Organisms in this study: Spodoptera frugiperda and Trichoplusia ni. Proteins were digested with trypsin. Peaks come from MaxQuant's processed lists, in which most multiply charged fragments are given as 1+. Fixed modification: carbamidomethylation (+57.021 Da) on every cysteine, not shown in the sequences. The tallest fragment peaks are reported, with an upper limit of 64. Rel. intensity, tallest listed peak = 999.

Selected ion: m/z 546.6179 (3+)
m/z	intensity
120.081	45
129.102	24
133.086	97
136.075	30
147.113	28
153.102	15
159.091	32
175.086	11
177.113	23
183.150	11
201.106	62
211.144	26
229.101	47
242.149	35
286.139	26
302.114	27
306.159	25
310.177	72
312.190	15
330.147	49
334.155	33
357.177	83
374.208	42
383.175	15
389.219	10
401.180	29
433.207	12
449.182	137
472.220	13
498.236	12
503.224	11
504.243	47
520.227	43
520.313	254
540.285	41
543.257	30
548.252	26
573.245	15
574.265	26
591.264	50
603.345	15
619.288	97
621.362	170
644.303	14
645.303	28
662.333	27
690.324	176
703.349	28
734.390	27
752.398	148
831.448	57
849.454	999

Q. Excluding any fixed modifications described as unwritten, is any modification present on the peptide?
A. Negative.

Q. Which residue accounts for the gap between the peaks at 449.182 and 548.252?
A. Taking the difference yields 99.070, in agreement with valine (V), residue mass 99.068.

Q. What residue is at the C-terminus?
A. K, lysine.

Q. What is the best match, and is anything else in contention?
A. FWDVAAVPMTPLYK (secure)

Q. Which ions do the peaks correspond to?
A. 120.081 [F immonium] | 129.102 [y1-H2O+] | 136.075 [Y immonium] | 147.113 [y1+] | 159.091 [W immonium] | 183.150 [PL-CO internal] | 201.106 [PM-CO internal] | 211.144 [PL internal] | 229.101 [PM internal] | 242.149 [VAA internal] | 286.139 [DVA internal] | 302.114 [WD internal] | 306.159 [a2+] | 310.177 [y2+] | 312.190 [TPL internal] | 330.147 [PMT internal] | 334.155 [b2+] | 357.177 [DVAA internal] | 374.208 [PLY internal] | 401.180 [WDV internal] | 449.182 [b3+] | 472.220 [WDVA internal] | 520.313 [y4+] | 540.285 [PMTPL internal] | 548.252 [b4+] | 603.345 [y5-H2O+] | 619.288 [b5+] | 621.362 [y5+] | 662.333 [a6+] | 690.324 [b6+] | 703.349 [PMTPLY internal] | 734.390 [y6-H2O+] | 752.398 [y6+] | 831.448 [y7-H2O+] | 849.454 [y7+]

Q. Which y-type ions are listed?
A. y1, y2, y4, y5, y6 and y7.